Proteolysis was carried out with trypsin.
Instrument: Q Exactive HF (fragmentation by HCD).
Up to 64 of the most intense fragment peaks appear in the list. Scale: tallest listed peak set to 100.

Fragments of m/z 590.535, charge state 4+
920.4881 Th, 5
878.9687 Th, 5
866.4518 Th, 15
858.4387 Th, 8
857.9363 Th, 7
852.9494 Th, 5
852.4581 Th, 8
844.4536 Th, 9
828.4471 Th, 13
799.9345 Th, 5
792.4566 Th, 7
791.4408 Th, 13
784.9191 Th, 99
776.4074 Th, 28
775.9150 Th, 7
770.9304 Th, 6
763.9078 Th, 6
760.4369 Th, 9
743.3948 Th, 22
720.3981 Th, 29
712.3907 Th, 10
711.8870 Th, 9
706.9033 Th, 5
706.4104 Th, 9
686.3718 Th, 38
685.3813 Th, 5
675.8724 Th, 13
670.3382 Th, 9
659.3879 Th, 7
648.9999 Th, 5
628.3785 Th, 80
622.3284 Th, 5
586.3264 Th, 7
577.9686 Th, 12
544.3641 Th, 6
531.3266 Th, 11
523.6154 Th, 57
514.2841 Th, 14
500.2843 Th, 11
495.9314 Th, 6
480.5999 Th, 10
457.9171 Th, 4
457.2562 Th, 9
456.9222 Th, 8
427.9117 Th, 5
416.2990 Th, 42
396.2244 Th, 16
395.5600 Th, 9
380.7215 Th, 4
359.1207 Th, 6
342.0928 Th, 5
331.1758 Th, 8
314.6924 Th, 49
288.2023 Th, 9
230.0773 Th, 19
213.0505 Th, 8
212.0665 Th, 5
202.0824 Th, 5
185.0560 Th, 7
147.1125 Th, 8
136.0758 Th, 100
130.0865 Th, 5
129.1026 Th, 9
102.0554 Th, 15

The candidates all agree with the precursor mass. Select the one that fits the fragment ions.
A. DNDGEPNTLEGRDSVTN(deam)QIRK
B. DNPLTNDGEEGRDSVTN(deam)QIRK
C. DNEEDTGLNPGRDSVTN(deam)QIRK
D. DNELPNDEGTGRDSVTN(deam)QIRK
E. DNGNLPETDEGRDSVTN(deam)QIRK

Final answer: C, DNEEDTGLNPGRDSVTN(deam)QIRK.

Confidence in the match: 90%
Also possible: DNEEDTGLNPGRDSVTNQ(deam)IRK (prob. 5%)
Peak identities (first sequence):
  102.0554 E immonium
  129.1026 y(1)-18
  130.0865 y(1)-17
  147.1125 y(1)
  202.0824 a(2)
  212.0665 b(2)-18
  213.0505 b(2)-17
  230.0773 b(2)
  342.0928 b(3)-17
  359.1207 b(3)
  380.7215 y(6)^2
  416.2990 y(3)
  457.9171 y(12)^3
  495.9314 y(13)^3
  544.3641 y(4)
  659.3879 y(5)
  686.3718 y(12)^2
  743.3948 y(13)^2
  760.4369 y(6)
  799.9345 y(14)^2
  828.4471 y(15)^2
  878.9687 y(16)^2